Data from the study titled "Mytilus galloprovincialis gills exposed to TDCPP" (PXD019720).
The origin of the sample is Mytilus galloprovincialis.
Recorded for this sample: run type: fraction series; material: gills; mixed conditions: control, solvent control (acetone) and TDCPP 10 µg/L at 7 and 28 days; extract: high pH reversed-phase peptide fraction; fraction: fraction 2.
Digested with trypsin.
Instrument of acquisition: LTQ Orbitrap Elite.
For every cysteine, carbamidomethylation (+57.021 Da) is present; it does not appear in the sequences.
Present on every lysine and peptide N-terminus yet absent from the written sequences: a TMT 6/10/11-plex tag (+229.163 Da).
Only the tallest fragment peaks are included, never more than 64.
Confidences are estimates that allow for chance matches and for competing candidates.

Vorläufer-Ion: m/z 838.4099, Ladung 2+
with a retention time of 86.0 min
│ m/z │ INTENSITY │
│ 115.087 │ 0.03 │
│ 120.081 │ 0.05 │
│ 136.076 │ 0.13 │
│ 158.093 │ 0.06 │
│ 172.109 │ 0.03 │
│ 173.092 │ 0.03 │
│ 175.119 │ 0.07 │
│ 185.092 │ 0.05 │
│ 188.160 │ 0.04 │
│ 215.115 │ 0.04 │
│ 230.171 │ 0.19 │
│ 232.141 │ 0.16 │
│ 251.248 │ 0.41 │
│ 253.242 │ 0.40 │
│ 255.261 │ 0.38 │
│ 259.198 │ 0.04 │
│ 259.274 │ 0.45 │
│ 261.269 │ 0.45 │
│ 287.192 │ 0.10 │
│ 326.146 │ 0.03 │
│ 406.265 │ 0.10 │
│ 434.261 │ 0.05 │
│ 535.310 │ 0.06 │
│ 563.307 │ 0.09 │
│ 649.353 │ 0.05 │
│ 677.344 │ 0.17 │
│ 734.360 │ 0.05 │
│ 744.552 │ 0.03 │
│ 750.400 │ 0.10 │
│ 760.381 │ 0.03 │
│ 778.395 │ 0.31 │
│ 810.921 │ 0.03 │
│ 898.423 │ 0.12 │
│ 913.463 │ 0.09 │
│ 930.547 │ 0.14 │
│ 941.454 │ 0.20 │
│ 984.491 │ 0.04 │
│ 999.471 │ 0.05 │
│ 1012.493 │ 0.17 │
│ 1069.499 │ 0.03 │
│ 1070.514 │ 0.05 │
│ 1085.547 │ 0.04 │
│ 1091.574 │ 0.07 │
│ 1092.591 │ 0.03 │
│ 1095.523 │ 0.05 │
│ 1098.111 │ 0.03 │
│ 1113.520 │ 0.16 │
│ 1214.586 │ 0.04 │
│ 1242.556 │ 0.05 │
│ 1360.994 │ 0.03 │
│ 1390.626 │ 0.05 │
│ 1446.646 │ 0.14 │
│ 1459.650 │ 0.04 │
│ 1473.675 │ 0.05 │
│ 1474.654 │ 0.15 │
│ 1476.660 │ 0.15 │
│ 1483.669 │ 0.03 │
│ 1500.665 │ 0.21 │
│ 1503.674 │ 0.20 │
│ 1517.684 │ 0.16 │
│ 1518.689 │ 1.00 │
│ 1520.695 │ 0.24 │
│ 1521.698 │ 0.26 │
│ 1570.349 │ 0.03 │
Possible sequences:
1. GFENTYATTTEGR [almost certain]
Elemental formula: C69[13C]4H111N18[15N]O26
Theoretical neutral mass: 1674.8052 Da
Taxon: Mytilus galloprovincialis
Neutral mass: 1674.805 Da
Residues whose order the peaks leave open: T10-E11
Explained peaks: 175.119: y1 +R, 232.141: y2 +G, 898.423: y8, 999.471: y9 +T, 1242.556: y11 +EN, 287.192: b1 +G, 434.261: b2 +F, 563.307: b3 +E, 677.344: b4 +N, 778.395: b5 +T, 941.454: b6 +Y, 1012.493: b7 +A, 1214.586: b9 +TT, 158.093: y1-NH3, 215.115: y2-NH3, 760.381: b5-H2O, 1095.523: b8-H2O, 259.198: a1, 406.265: a2, 535.310: a3, 649.353: a4, 750.400: a5, 913.463: a6, 984.491: a7, 120.081: imm. F, 136.076: imm. Y, 230.171: tag ion